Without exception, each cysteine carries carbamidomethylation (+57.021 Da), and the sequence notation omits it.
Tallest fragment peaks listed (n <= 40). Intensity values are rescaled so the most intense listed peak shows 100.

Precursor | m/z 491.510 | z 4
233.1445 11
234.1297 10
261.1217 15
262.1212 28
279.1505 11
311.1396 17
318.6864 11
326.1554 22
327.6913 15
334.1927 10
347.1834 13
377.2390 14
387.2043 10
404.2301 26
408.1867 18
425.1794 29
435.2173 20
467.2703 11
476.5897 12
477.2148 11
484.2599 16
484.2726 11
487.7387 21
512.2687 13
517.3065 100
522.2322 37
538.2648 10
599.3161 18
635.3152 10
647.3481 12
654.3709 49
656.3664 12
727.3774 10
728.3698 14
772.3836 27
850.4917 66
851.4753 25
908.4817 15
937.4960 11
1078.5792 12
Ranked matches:
- IPYFNIHPMPVHLTQR - 0.90
Modified residues: none
Chemical formula: C92H139N25O21S
Calculated monoisotopic mass: 1962.0298 Da
Intensity explained: 52%
Measured neutral mass: 1962.011 Da
Ions assigned: y5-H2O++ (318.6864), PMP internal (326.1554), y5++ (327.6913), y3-NH3 (387.2043), y3 (404.2301), y4 (517.3065), PYFN internal (522.2322), YFNI internal (538.2648), y10-H2O++ (599.3161), b5 (635.3152), y5 (654.3709), PYFNIH internal (772.3836), y7 (850.4917), y9 (1078.5792)

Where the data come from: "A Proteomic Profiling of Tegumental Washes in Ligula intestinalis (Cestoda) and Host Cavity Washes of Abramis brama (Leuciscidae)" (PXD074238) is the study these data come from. The sample: extract: PBS wash with protease inhibitors. The proteins were cleaved with trypsin. Instrument | timsTOF Pro.